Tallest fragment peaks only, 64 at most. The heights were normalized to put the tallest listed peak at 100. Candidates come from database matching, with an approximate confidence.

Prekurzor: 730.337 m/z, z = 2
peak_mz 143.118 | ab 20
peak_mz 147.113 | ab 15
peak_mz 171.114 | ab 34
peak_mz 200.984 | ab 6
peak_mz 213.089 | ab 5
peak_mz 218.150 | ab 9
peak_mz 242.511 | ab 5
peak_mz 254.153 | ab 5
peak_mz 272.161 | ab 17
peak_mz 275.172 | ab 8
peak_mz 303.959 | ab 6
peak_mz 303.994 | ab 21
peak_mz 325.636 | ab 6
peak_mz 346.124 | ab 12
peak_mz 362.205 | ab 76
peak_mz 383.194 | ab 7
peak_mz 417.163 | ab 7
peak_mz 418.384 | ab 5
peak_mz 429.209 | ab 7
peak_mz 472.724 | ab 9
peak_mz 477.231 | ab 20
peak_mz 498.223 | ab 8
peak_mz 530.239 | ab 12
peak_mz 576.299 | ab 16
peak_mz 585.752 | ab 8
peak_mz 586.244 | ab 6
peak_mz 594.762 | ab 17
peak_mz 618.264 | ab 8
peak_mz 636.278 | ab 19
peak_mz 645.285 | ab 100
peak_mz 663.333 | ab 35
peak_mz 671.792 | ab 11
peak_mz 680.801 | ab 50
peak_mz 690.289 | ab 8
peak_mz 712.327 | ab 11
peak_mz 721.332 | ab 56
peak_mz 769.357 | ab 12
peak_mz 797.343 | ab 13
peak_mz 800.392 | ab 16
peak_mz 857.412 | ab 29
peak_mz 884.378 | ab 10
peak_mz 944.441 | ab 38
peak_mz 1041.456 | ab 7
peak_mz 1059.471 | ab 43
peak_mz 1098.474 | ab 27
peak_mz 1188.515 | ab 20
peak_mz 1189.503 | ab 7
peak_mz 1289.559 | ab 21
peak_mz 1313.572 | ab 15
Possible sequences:
* VATEDSGHSVDSGAK (firm, 99%)
Modifications: none
Monoisotopic mass: 1458.6587 Da
Protein match: S-arrestin (saga, Q6NUV2)
Position in protein: 254-268
Taxon: Danio rerio
Specificity: one end was not made by the enzyme
Order not shown by the fragments: none
Matched peaks: y1 (147.113), y2 (218.150), y3 (275.172), y4 (362.205), y5 (477.231), y6 (576.299), y7 (663.333), y8 (800.392), y9 (857.412), y9++ (429.209), y10 (944.441), y10++ (472.724), y11 (1059.471), y11++ (530.239), y12 (1188.515), y12++ (594.762), y13 (1289.559), y13++ (645.285), y14++ (680.801), b2 (171.114), b3 (272.161), b8 (797.343), b9 (884.378), b11 (1098.474), b14 (1313.572), y11-H2O (1041.456), y12-H2O++ (585.752), y12-NH3++ (586.244), y13-H2O++ (636.278), y14-H2O++ (671.792), b3-H2O (254.153), b4-H2O (383.194), b5-H2O (498.223), a2 (143.118), p-H2O++ (721.332), int. TED (346.124), int. ATED (417.163)

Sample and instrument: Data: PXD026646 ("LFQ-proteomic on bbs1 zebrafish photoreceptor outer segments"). The sample comes from Danio rerio. Sample conditions: material: photoreceptor outer segments (retina); genotype: wild type sibling; time: adult, 5 months; extract: sucrose gradient enriched outer segments. The peptides come from proteins digested with trypsin. Instrument = Q Exactive HF; fragmentation = HCD.